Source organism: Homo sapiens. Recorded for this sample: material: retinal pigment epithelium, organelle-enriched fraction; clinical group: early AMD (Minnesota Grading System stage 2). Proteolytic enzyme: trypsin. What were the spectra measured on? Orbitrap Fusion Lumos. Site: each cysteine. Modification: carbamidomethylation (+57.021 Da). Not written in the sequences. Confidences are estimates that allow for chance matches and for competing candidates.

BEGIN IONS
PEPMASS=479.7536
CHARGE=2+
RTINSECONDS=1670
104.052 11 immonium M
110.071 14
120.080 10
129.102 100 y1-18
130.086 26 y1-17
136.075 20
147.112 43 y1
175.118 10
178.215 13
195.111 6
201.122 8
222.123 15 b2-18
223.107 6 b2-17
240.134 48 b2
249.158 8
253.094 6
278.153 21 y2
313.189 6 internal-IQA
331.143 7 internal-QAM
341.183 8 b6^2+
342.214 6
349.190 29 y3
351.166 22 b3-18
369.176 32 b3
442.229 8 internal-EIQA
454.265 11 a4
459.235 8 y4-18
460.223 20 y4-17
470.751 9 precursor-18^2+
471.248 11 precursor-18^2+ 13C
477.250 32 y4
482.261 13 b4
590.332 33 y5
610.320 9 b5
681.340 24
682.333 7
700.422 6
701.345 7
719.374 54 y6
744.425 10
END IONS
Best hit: (-17.03)-QKEIQAMK
Confidence in the match: 99%
Other candidates: nothing close
Formula: C41H71N11O13S
Theoretical neutral mass: 957.4954 Da
Matched intensity: 79%
Organism: Homo sapiens
Observed mass: 957.493 Da